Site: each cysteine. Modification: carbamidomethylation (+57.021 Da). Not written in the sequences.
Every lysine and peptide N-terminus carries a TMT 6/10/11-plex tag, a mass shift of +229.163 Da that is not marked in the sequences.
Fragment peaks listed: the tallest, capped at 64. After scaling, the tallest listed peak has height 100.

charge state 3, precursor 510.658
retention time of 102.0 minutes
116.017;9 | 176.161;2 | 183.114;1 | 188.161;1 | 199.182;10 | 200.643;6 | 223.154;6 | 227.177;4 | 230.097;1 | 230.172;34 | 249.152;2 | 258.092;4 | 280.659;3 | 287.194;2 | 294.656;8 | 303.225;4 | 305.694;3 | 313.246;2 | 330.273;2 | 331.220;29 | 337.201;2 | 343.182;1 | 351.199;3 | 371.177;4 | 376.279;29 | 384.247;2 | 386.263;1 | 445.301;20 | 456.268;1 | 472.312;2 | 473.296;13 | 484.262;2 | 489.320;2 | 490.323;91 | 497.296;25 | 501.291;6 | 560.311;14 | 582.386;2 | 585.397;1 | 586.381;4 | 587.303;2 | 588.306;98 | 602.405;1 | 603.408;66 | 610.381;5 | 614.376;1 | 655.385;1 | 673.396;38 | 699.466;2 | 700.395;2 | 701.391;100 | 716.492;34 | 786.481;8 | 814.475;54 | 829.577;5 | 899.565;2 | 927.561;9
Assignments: 199.182 internal IL-CO | 227.177 internal IL | 230.097 internal PC-CO | 230.172 tag ion | 258.092 internal PC | 303.225 a1 | 331.220 b1 | 371.177 internal PCI | 376.279 y1 | 472.312 y2-H2O | 473.296 y2-NH3 | 484.262 internal PCIL | 490.323 y2 | 560.311 a3 | 585.397 y3-H2O | 586.381 y3-NH3 | 588.306 b3 | 603.408 y3 | 673.396 a4 | 699.466 y4-NH3 | 701.391 b4 | 716.492 y4 | 786.481 a5 | 814.475 b5 | 829.577 y5 | 899.565 a6 | 927.561 b6
Leading candidate: TPCILLLNK (0.99)
Modified residues: only the fixed ones | Backbone bonds with an ion: 7 of 8 | Measured neutral mass: 1528.952 Da

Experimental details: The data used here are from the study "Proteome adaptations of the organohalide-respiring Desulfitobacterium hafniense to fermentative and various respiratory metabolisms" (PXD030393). Sampled organism(s): Desulfitobacterium hafniense DCB-2. Sample conditions: strain: DCB-2; material: cells; extract: OFF-Gel peptide fraction; fraction: 12. The proteins were cleaved with trypsin. Fragmentation: HCD; instrument: Orbitrap Fusion Lumos.